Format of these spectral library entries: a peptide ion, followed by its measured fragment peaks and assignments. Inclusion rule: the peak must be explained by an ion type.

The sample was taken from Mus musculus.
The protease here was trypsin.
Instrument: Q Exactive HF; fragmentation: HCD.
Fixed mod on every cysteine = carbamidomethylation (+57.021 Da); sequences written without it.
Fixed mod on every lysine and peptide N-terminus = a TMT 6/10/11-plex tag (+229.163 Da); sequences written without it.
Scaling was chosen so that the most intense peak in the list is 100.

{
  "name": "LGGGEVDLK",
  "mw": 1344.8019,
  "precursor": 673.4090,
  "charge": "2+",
  "msms": [[230.170, 100, "tag ion"], [301.114, 2, "int GGGE"], [315.259, 17, "a1"], [343.254, 19, "b1"], [376.275, 27, "y1"], [400.275, 8, "b2"], [429.302, 1, "a3"], [457.297, 5, "b3"], [486.324, 1, "a4"], [489.360, 50, "y2"], [514.319, 5, "b4"], [604.386, 12, "y3"], [615.366, 9, "a5"], [643.361, 22, "b5"], [664.403, 2, "p-H2O^2"], [703.455, 8, "y4"], [714.435, 4, "a6"], [742.429, 9, "b6"], [832.496, 2, "y5"], [857.456, 50, "b7"], [889.519, 3, "y6"], [946.540, 4, "y7"], [970.538, 5, "b8"], [985.550, 1, "y8-H2O"], [1003.561, 19, "y8"]]
}
Confidence: 0.99

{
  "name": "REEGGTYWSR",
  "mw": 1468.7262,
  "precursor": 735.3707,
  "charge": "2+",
  "msms": [[112.087, 15, "imm. R-NH3"], [136.076, 29, "imm. Y"], [158.092, 17, "y1-NH3"], [159.092, 75, "imm. W"], [175.119, 62, "y1"], [230.170, 19, "tag ion"], [245.124, 10, "y2-NH3"], [262.151, 7, "y2"], [386.271, 18, "b1"], [430.228, 5, "b6^2"], [431.204, 10, "y3-NH3"], [448.230, 6, "y3"], [498.287, 6, "b2-NH3"], [511.759, 13, "b7^2"], [515.314, 6, "b2"], [604.798, 7, "b8^2"], [611.293, 5, "y4"], [616.361, 8, "a3"], [627.329, 7, "b3-NH3"], [644.356, 10, "b3"], [726.365, 17, "p-H2O^2"], [726.857, 100, "p-NH3^2"], [741.373, 6, "b5-NH3"], [826.383, 30, "y7"], [831.452, 7, "a6"], [841.438, 7, "b6-H2O"], [842.420, 18, "b6-NH3"], [859.446, 10, "b6"], [955.427, 14, "y8"], [994.515, 30, "a7"], [1005.483, 18, "b7-NH3"], [1022.510, 18, "b7"], [1066.457, 8, "y9-H2O"], [1084.469, 25, "y9"], [1180.597, 12, "a8"], [1208.592, 5, "b8"]]
}
Confidence: 0.99

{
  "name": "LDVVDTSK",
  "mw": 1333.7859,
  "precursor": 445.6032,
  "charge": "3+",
  "msms": [[161.092, 1, "int TS-CO"], [171.076, 3, "int TS-H2O"], [189.087, 5, "int TS"], [199.071, 2, "int DT-H2O"], [215.103, 2, "int DV"], [217.082, 1, "int DT"], [230.170, 20, "tag ion"], [315.259, 3, "a1"], [331.189, 1, "y4-H2O^2"], [343.254, 6, "b1"], [376.275, 26, "y1"], [458.281, 100, "b2"], [463.307, 32, "y2"], [529.355, 11, "a3"], [546.345, 1, "y3-H2O"], [557.349, 44, "b3"], [564.355, 13, "y3"], [628.423, 2, "a4"], [656.418, 6, "b4"], [661.372, 8, "y4-H2O"], [679.382, 12, "y4"], [771.444, 10, "b5"]]
}
Confidence: 0.99

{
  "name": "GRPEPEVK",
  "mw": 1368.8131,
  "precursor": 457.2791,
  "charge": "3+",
  "msms": [[112.087, 5, "imm. R-NH3"], [199.108, 23, "int PE-CO"], [222.150, 16, "b2^2"], [227.102, 35, "int PE"], [230.170, 46, "tag ion"], [262.163, 15, "b3-NH3^2"], [270.676, 5, "b3^2"], [287.191, 7, "b1"], [326.170, 5, "int PEV"], [326.684, 5, "b4-NH3^2"], [335.197, 50, "b4^2"], [342.217, 5, "y4-H2O^2"], [351.223, 8, "y4^2"], [376.275, 69, "y1"], [426.266, 100, "b2-NH3"], [443.293, 10, "b2"], [448.245, 26, "b6^2"], [475.344, 63, "y2"], [497.780, 5, "b7^2"], [523.319, 5, "b3-NH3"], [586.376, 15, "y3-H2O"], [604.386, 33, "y3"], [641.393, 5, "a4"], [652.361, 49, "b4-NH3"], [669.389, 8, "b4"], [701.439, 77, "y4"], [812.471, 5, "y5-H2O"], [867.489, 10, "a6"], [878.456, 13, "b6-NH3"], [895.483, 21, "b6"], [927.533, 11, "y6"]]
}
Confidence: 0.99

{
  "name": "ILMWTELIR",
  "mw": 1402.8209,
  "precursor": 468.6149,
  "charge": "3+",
  "msms": [[104.053, 17, "imm. M"], [159.092, 100, "imm. W"], [175.119, 41, "y1"], [203.103, 7, "int TE-CO"], [230.170, 30, "tag ion"], [231.097, 19, "int TE"], [271.176, 15, "y2-NH3"], [288.203, 22, "y2"], [315.259, 26, "a1"], [343.254, 62, "b1"], [344.181, 9, "int TEL"], [384.262, 4, "y3-NH3"], [401.287, 32, "y3"], [428.343, 11, "a2"], [456.338, 91, "b2"], [512.319, 8, "y4-H2O"], [530.329, 35, "y4"], [587.378, 48, "b3"], [631.376, 41, "y5"], [817.458, 9, "y6"]]
}
Confidence: 0.99